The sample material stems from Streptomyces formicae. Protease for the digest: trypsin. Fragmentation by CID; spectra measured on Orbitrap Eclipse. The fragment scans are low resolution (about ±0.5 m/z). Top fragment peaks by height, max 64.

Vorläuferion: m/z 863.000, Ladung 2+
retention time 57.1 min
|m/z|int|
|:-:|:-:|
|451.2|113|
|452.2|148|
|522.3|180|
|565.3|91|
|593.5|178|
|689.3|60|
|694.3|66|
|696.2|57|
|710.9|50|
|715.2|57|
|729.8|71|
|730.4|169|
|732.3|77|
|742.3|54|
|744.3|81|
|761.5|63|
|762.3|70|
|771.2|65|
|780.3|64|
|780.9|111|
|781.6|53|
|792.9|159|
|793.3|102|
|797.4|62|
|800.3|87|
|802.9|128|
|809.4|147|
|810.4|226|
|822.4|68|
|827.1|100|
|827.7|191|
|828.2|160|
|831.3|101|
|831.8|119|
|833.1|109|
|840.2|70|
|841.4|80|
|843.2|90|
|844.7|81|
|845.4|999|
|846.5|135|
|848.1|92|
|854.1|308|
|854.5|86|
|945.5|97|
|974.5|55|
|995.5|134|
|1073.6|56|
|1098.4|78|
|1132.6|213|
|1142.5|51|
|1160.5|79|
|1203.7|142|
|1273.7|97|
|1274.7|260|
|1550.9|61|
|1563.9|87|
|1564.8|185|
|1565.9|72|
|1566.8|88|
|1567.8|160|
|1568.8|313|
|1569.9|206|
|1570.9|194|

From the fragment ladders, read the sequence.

A precursor at m/z 863.000 with charge 2+ means a neutral mass of 1723.985 Da.

Reading from the C-terminal end, the y series starts at water plus a proton (19.018):
y1 451.2: +432.2 = K(+304.21)
y2 522.3: +71.1 = A
y3 593.5: +71.2 = A
y4 730.4: +136.9 = H
y6 945.5: +215.1 = possibly N + T, or Q + S
y7 1073.6: +128.1 = Q
y8 1160.5: +86.9 = S
y9 1273.7: +113.2 = L/I
Taking the last y ion from MH+ leaves 451.3 = F with the terminal +304.21

b series, read from the N-terminus, beginning at a proton (1.007):
b1 452.2: +451.2 = F with the terminal +304.21
b2 565.3: +113.1 = L/I
b4 780.3: +215.0 = possibly N + T, or Q + S
b6 995.5: +215.2 = possibly N + T, or Q + S
b7 1132.6: +137.1 = H
b8 1203.7: +71.1 = A
b9 1274.7: +71.0 = A
From the last b ion to the whole peptide (MH+ - H2O): 432.3 = K(+304.21)

So far the sequence reads [TMTpro]-FLSQ[gap 215.2]HAAK[TMTpro], with masses in place of the unread parts. L = Leu or Ile.

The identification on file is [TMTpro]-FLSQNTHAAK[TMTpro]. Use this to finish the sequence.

215.2 Da is NT, whose residues add up to 215.091.
Its calculated mass is 1723.987 Da, and the precursor gives 1723.985.

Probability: 0.99
Peaks accounted for: 451.2 -> y1; 452.2 -> b1; 522.3 -> y2; 565.3 -> b2; 593.5 -> y3; 730.4 -> y4; 762.3 -> b4-H2O; 780.3 -> b4; 854.1 -> prec-H2O²⁺; 945.5 -> y6; 995.5 -> b6; 1073.6 -> y7; 1132.6 -> b7; 1142.5 -> y8-H2O; 1160.5 -> y8; 1203.7 -> b8; 1273.7 -> y9; 1274.7 -> b9